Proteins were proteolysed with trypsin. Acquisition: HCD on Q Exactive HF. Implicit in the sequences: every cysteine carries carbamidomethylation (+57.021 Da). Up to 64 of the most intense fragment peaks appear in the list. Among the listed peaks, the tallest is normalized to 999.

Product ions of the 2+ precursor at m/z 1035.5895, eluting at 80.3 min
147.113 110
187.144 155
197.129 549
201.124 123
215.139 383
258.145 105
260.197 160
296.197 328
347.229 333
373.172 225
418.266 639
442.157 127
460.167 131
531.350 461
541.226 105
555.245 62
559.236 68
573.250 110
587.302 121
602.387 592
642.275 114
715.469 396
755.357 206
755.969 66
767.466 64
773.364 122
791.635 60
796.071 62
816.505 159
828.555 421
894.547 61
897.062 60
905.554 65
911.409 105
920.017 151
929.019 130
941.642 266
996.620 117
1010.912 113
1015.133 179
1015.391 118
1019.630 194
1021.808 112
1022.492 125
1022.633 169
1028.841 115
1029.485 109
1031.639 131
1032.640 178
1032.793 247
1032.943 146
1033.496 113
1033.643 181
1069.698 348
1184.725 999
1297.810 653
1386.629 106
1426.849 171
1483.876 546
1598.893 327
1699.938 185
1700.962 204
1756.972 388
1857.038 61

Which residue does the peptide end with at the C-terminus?
The residue is lysine (K).

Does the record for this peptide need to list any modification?
No, none to report.

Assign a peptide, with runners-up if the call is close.
1) ITVGTDGEIDQLLLAIASLK (0.99)

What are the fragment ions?
y1 = 147.11, a2 = 187.14, b2-H2O = 197.13, internal-TV = 201.12, b2 = 215.14, internal-TVG = 258.15, y2 = 260.20, b3-H2O = 296.20, y3 = 347.23, internal-VGTD = 373.17, y4 = 418.27, y5 = 531.35, b6 = 587.30, y6 = 602.39, y7 = 715.47, b8-H2O = 755.36, b8 = 773.36, y8 = 828.56, y18-NH3 2+ = 920.02, y9 = 941.64, y10 = 1069.70, y11 = 1184.73, y12 = 1297.81, y13 = 1426.85, y14 = 1483.88, y15 = 1598.89, y16 = 1699.94, y17 = 1756.97

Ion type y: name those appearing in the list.
y1, y2, y3, y4, y5, y6, y7, y8, y9, y10, y11, y12, y13, y14, y15, y16 and y17.

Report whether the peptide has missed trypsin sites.
None present.